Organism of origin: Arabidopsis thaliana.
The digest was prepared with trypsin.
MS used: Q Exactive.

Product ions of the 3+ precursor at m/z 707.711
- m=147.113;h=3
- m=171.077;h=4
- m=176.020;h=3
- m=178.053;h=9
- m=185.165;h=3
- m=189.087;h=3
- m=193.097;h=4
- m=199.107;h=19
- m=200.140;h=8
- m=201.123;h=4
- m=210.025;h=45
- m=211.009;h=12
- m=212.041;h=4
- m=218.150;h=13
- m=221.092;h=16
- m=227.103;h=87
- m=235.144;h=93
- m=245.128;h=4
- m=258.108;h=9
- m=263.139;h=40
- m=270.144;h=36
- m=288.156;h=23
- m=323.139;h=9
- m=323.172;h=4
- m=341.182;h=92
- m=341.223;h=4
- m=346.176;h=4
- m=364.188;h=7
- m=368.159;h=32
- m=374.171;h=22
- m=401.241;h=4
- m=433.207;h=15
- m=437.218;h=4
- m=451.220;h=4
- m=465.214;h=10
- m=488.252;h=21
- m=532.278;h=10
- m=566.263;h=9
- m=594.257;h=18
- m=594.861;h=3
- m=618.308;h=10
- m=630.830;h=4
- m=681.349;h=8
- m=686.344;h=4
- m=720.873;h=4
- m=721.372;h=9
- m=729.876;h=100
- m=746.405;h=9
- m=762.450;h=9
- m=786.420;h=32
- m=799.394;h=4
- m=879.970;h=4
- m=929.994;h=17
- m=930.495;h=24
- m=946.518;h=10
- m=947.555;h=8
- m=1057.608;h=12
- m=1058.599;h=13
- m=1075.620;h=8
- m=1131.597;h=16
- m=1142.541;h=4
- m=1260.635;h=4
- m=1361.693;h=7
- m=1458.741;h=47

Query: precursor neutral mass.
Multiplying (m/z − 1.00728) by 3 gives a neutral mass of 2120.111 Da.

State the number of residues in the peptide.
It contains 20 residues.

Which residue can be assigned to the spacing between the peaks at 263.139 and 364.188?
Taking the difference yields 101.049, in agreement with threonine (T), residue mass 101.048.

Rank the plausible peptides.
YVTSVLPTEGQSLKGDEVAK
Certainty: firm, 99%

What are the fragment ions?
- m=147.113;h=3 [y1]
- m=171.077;h=4 [int. TS-H2O]
- m=176.020;h=3 [unknown]
- m=178.053;h=9 [unknown]
- m=185.165;h=3 [unknown]
- m=189.087;h=3 [int. TS]
- m=193.097;h=4 [unknown]
- m=199.107;h=19 [int. PT]
- m=200.140;h=8 [y2-H2O]
- m=201.123;h=4 [y2-NH3]
- m=210.025;h=45 [unknown]
- m=211.009;h=12 [unknown]
- m=212.041;h=4 [unknown]
- m=218.150;h=13 [y2]
- m=221.092;h=16 [unknown]
- m=227.103;h=87 [unknown]
- m=235.144;h=93 [a2]
- m=245.128;h=4 [b2-H2O]
- m=258.108;h=9 [unknown]
- m=263.139;h=40 [b2]
- m=270.144;h=36 [int. VTS-H2O]
- m=288.156;h=23 [int. VTS]
- m=323.139;h=9 [unknown]
- m=323.172;h=4 [unknown]
- m=341.182;h=92 [unknown]
- m=341.223;h=4 [unknown]
- m=346.176;h=4 [b3-H2O]
- m=364.188;h=7 [b3]
- m=368.159;h=32 [unknown]
- m=374.171;h=22 [unknown]
- m=401.241;h=4 [int. TSVL]
- m=433.207;h=15 [b4-H2O]
- m=437.218;h=4 [unknown]
- m=451.220;h=4 [b4]
- m=465.214;h=10 [unknown]
- m=488.252;h=21 [unknown]
- m=532.278;h=10 [b5-H2O]
- m=566.263;h=9 [unknown]
- m=594.257;h=18 [unknown]
- m=594.861;h=3 [unknown]
- m=618.308;h=10 [y6]
- m=630.830;h=4 [y12 2+]
- m=681.349;h=8 [y13 2+]
- m=686.344;h=4 [unknown]
- m=720.873;h=4 [y14-H2O 2+]
- m=721.372;h=9 [y14-NH3 2+]
- m=729.876;h=100 [y14 2+]
- m=746.405;h=9 [y7]
- m=762.450;h=9 [unknown]
- m=786.420;h=32 [y15 2+]
- m=799.394;h=4 [unknown]
- m=879.970;h=4 [unknown]
- m=929.994;h=17 [y18 2+]
- m=930.495;h=24 [y18 2+ M+1]
- m=946.518;h=10 [y9]
- m=947.555;h=8 [unknown]
- m=1057.608;h=12 [unknown]
- m=1058.599;h=13 [unknown]
- m=1075.620;h=8 [unknown]
- m=1131.597;h=16 [y11]
- m=1142.541;h=4 [unknown]
- m=1260.635;h=4 [y12]
- m=1361.693;h=7 [y13]
- m=1458.741;h=47 [y14]

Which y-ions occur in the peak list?
y1, y2, y6, y7, y9, y11, y12, y13, y14, y15 and y18.